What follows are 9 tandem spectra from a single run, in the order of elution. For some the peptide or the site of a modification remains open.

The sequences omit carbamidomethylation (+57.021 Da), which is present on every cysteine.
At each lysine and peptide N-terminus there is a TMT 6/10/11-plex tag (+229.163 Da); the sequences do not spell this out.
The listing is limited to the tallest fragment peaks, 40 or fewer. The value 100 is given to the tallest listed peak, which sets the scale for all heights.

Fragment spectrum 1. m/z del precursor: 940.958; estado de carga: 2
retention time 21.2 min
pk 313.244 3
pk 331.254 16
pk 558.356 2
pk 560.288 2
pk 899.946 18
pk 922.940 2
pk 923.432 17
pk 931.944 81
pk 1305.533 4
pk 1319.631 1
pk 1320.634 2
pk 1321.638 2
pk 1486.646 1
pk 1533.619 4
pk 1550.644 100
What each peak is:
- 1321.638: y10+
- 560.288: b3+ +TDN
- 931.944: precursor-H2O++
Likeliest peptide: TDNNNNNSSSNNK, probability 60%

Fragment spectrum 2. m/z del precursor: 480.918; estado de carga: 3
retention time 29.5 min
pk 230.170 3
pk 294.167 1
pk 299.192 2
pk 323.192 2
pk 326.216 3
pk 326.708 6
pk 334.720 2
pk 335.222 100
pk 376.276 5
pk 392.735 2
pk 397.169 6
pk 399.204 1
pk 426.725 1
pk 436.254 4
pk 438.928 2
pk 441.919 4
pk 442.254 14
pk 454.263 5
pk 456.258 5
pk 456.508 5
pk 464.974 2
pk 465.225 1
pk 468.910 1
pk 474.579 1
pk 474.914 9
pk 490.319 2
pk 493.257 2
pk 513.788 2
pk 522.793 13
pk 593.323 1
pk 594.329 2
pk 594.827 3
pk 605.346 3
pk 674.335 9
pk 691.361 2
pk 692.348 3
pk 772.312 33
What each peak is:
- 376.276: y1+ +K
- 335.222: y3++ +HR
- 392.735: y4++ +D
- 522.793: y6++ +PY
- 397.169: b1+ +S(ph)
- 772.312: b4+ +PYD
- 326.708: y3-NH3++
- 513.788: y6-H2O++
- 674.335: b4-H3PO4+
- 474.914: precursor-H2O+++
- 294.167: internal HR
- 230.170: cleaved tag
Likeliest peptide: S(ph)PYDHRK, probability 80%

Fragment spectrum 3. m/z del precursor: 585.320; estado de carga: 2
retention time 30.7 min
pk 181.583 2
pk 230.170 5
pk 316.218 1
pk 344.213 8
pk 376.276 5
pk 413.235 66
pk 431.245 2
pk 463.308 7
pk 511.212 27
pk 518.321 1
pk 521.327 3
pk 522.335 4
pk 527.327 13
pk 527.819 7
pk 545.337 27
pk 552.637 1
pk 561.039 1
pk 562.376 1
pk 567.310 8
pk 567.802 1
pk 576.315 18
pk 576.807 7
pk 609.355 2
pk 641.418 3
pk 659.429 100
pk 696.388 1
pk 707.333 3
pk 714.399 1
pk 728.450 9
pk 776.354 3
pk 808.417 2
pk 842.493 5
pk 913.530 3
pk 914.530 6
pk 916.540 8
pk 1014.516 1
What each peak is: nothing assigned
Likeliest peptide: unidentified

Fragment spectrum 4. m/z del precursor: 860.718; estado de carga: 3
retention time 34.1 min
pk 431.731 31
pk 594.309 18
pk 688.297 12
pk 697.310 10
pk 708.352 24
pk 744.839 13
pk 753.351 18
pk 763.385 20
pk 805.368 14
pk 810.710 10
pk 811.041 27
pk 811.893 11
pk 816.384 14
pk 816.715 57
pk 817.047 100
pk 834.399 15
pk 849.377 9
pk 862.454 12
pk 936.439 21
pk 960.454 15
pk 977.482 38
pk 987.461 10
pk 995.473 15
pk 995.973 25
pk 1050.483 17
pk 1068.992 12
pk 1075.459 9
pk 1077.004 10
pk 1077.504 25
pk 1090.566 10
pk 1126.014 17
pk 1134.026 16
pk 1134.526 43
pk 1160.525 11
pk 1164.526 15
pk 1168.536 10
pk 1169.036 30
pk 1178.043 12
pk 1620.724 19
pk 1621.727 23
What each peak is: nothing assigned
Likeliest peptide: YPVTS(ph)INDVNENTYRS(ph)YR, probability 15% or YPVT(ph)S(ph)INDVNENTYRSYR, probability 15% or YPVT(ph)SINDVNENTYRS(ph)YR, probability 15% or YPVTS(ph)INDVNENT(ph)YRSYR, probability 5%
These differ only in where the modification sits.

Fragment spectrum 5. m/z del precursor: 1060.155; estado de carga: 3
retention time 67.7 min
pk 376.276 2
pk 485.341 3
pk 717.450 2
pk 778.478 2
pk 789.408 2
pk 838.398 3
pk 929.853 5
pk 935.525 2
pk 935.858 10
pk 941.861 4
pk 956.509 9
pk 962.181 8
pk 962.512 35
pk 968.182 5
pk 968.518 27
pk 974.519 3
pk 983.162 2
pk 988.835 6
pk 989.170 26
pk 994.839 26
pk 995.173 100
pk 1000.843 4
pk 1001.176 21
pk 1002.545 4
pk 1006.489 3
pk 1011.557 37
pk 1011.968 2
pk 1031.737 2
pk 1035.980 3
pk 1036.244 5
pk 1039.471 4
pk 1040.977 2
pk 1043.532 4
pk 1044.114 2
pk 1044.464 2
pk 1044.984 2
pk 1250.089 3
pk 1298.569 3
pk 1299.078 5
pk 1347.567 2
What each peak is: nothing assigned
Likeliest peptide: none found

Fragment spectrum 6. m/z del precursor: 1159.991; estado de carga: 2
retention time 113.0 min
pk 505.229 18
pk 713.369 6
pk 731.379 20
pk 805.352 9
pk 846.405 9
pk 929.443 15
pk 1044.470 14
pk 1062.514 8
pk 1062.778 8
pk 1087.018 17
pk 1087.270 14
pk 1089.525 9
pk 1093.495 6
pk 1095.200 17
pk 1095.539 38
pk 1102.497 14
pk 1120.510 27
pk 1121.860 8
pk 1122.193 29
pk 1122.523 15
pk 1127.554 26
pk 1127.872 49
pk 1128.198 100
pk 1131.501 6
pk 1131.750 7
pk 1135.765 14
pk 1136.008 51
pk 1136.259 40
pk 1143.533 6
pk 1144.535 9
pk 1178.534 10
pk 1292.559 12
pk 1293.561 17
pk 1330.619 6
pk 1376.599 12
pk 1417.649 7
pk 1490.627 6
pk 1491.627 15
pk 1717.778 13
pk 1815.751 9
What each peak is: nothing assigned
Likeliest peptide: none found

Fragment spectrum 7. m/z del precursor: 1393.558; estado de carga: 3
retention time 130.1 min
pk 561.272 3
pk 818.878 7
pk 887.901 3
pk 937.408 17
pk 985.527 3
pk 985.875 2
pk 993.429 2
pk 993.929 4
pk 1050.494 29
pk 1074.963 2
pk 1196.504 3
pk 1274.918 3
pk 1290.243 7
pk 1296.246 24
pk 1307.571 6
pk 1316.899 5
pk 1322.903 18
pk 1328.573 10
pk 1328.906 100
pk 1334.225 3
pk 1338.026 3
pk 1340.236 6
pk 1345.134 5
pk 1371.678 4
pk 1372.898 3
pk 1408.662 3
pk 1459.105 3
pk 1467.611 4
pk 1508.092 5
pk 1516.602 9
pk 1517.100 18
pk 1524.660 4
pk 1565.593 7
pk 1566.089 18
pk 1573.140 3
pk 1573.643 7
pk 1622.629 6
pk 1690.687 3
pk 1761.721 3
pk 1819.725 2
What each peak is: nothing assigned
Likeliest peptide: no confident match

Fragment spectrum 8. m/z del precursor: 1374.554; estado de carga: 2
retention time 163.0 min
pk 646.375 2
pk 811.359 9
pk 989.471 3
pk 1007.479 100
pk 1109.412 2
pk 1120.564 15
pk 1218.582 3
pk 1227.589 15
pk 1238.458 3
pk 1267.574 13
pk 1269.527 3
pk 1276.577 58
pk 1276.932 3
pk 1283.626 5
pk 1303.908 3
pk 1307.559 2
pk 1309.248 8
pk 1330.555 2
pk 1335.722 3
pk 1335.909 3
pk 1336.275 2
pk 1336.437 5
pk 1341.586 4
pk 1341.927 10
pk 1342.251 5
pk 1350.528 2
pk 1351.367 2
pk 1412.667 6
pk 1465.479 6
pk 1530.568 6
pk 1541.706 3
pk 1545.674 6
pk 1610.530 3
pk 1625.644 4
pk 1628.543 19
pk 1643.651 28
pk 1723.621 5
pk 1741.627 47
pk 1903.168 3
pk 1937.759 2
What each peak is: nothing assigned
Likeliest peptide: no confident match

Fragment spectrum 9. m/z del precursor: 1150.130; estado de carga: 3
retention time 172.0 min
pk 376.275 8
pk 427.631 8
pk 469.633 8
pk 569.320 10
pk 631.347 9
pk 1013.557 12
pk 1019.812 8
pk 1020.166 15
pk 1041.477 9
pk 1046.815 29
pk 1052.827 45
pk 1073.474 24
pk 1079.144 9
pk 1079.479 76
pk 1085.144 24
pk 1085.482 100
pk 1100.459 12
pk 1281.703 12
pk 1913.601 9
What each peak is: nothing assigned
Likeliest peptide: not identified

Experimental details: This sample is of Plasmodium falciparum 3D7 origin. The sample: strain: 3D7 DiCre PP7-HA:loxP; material: schizonts (saponin-lysed parasite pellet); medium: RPMI 1640 with Albumax II in human erythrocytes; extract: SMOAC phosphopeptide enrichment, basic reversed-phase fractionation; tmt channels: vehicle (DMSO) vs rapamycin-induced PP7 disruption, 5 each; fraction: fraction 4. Digestion of the proteins employed trypsin. Which instrument and fragmentation? Orbitrap Eclipse and CID.